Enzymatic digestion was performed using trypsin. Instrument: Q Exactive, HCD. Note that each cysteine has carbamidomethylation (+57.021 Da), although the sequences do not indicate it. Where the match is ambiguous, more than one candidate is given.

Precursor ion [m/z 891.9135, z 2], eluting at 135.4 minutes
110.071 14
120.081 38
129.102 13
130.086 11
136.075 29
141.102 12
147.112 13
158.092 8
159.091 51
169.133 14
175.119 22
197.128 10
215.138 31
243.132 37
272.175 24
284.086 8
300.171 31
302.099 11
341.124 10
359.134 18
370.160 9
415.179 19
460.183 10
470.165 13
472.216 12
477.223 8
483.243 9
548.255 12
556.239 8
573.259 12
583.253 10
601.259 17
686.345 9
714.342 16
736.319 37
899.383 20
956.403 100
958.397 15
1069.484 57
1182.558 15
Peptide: LEGDWLIGYGMACAAR
Confidence: 99%
PTMs: only the fixed ones; Formula: C78H119N21O23S2; Calculated monoisotopic mass: 1781.8229 Da; Precursor error: -5.9 ppm; Share of listed intensity explained: 76%; Bonds covered: 10 of 15; Precursor neutral mass: 1781.812 Da
Peak identities: 136.075 imm(Y), 158.092 y1-17, 159.091 imm(W), 175.119 y1, 215.138 a2, 243.132 b2, 272.175 int WL-28, 284.086 int EGD-18, 300.171 int WL, 302.099 int EGD, 359.134 int GDW, 415.179 b4, 472.216 int GDWL, 477.223 y4, 548.255 y5, 573.259 a5, 583.253 b5-18, 601.259 b5, 686.345 a6, 714.342 b6, 736.319 y7, 899.383 y8, 956.403 y9, 1069.484 y10, 1182.558 y11